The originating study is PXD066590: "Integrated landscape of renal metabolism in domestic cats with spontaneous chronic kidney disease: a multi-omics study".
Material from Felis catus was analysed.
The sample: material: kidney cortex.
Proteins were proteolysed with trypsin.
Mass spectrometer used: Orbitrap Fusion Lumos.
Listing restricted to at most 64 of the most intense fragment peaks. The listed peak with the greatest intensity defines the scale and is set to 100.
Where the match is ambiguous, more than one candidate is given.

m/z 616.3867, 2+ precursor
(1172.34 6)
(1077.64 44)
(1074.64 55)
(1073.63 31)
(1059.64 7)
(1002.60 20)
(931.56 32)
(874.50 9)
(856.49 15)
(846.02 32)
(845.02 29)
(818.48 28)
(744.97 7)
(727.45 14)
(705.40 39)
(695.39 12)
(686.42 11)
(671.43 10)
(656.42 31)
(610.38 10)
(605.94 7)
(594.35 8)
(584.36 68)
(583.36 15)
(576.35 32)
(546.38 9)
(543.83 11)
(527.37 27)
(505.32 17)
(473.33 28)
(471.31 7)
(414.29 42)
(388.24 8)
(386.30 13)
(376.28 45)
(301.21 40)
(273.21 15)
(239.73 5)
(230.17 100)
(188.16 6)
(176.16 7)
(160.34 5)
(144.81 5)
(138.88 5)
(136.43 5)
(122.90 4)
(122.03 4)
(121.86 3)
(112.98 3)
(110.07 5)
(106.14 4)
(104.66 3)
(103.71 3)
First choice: (+229.16)-ALIEAEK(+229.16) - confident, 99%
Calculated mass: 1230.7589 Da; Precursor mass error: -0.1 ppm; Explained intensity: 49%; Bond coverage: 6 of 6; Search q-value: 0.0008; Measured neutral mass: 1230.759 Da
Marked peaks: y1 at 376.28; y2 at 505.32; y3 at 576.35; y4 at 705.40; y5 at 818.48; y6 at 931.56; b1 at 301.21; b2 at 414.29; b3 at 527.37; b4 at 656.42; b5 at 727.45; b6 at 856.49; a1 at 273.21; a2 at 386.30; tag ion at 230.17